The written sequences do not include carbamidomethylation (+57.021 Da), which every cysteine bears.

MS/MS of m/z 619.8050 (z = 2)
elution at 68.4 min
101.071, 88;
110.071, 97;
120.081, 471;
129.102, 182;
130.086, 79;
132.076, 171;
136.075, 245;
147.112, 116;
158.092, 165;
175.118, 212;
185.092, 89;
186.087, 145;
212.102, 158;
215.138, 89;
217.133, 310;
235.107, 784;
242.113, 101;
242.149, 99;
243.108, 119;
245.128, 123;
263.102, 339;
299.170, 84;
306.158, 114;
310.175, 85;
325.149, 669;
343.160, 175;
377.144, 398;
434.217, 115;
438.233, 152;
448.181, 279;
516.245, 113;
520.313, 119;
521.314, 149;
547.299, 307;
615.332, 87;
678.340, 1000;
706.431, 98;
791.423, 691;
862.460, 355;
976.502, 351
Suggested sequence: DFNAIMLQMR (confidence 99%)
PTMs: none
Elemental formula: C53H87N15O15S2
Share of listed intensity explained: 63%
Bond coverage: 8 of 9
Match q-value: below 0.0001
Protein match: Uncharacterized protein LOC116306425 isoform X1 (LOC116306425, A0A6P8IYU9)
Assignments: {"y1": 175.118, "y2": 306.158, "y3": 434.217, "y4": 547.299, "y5": 678.340, "y6": 791.423, "y7": 862.460, "y8": 976.502, "b2": 263.102, "b3": 377.144, "b4": 448.181, "y1-NH3": 158.092, "a2": 235.107, "NA internal": 186.087, "LQ internal": 242.149, "NAI internal": 299.170, "Imm-Q": 101.071, "Imm-F": 120.081}

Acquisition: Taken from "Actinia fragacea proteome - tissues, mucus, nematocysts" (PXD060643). organism=Actinia fragacea. Sample details: material: nematocysts; extract: SDT buffer protein extract, trypsin digest. Protease for the digest: trypsin. The spectra were recorded on Q Exactive HF.